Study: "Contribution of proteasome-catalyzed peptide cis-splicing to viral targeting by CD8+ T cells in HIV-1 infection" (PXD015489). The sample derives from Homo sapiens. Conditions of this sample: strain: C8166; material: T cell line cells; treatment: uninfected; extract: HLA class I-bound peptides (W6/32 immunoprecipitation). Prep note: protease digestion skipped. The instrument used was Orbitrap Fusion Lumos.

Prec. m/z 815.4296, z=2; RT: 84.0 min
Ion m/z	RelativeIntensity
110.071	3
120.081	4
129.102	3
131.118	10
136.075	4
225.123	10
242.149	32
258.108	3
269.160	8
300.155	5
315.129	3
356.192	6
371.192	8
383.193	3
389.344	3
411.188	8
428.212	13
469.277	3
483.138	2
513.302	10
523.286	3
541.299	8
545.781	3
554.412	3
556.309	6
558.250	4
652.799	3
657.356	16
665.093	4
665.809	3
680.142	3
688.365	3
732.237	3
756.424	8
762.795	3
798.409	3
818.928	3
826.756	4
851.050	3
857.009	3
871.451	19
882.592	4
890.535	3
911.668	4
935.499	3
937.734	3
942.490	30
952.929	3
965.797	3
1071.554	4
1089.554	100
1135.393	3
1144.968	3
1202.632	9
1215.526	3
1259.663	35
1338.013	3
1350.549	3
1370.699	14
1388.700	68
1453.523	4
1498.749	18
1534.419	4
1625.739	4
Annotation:
269.160 y2 +HL
356.192 y3 +S
469.277 y4 +L
556.309 y5 +S
657.356 y6 +T
756.424 y7 +V
871.451 y8 +D
942.490 y9 +A
1089.554 y10 +F
1202.632 y11 +I
1259.663 y12 +G
1388.700 y13 +E
242.149 b2 +LQ
371.192 b3 +E
428.212 b4 +G
541.299 b5 +I
688.365 b6 +F
1498.749 b14
1071.554 y10-H2O
1370.699 y13-H2O
225.123 b2-NH3
411.188 b4-NH3
523.286 b5-H2O
513.302 a5
258.108 internal QE
300.155 internal EGI
315.129 internal QEG
110.071 immonium H
120.081 immonium F
Candidate peptides: {"LQEGIFADVTSLSHL": "almost certain"}
Mods: none | Elemental formula: C73H116N18O24 | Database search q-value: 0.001 | Protein: Slit homolog 1 protein (SLIT1, O75093) | Residues: 847-861 | Organism: Homo sapiens | Measured neutral mass: 1628.845 Da